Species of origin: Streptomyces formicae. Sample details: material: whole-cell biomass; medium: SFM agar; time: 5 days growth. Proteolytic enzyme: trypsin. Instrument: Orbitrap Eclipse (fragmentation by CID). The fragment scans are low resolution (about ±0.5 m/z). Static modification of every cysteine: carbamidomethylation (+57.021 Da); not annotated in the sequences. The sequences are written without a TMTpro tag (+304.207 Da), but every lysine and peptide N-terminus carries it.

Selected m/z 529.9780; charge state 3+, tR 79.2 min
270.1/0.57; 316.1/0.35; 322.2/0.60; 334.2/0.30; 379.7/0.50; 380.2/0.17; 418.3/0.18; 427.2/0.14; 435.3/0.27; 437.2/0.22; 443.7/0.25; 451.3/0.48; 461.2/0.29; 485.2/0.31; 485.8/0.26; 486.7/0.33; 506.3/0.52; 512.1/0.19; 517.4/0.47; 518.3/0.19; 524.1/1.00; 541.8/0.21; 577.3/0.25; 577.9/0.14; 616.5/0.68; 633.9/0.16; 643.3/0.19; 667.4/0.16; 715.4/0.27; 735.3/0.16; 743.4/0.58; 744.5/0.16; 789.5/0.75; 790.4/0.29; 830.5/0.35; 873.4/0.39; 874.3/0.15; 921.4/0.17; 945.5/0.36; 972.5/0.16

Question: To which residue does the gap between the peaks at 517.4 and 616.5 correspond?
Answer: That is a gap of 99.1, so it matches valine (V) (residue mass 99.1).

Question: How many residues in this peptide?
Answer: 11 amino acid residues.

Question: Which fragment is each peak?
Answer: y2 +FR at 322.2, y3 +L at 435.3, y4 +A at 506.3, y5 +H at 643.3, y6^2 +D at 379.7, y7 +D at 873.4, y7^2 at 437.2, y8 +V at 972.5, y8^2 at 486.7, b2 +VL at 517.4, b3 +V at 616.5, b4 +V at 715.4, b5 +D at 830.5, b6 +D at 945.5, b7^2 +H at 541.8, b8^2 +A at 577.3, b9^2 +L at 633.9, y3-17 at 418.3, parent-18^3 at 524.1, b2 iso1 at 518.3, y7 iso1 at 874.3

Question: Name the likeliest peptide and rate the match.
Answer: VLVVDDHALFR, confident

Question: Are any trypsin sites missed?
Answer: The peptide contains none.

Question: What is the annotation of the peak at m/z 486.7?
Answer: At m/z 486.7: y8^2, corresponding to the last 8 residues (VDDHALFR), charge 2+.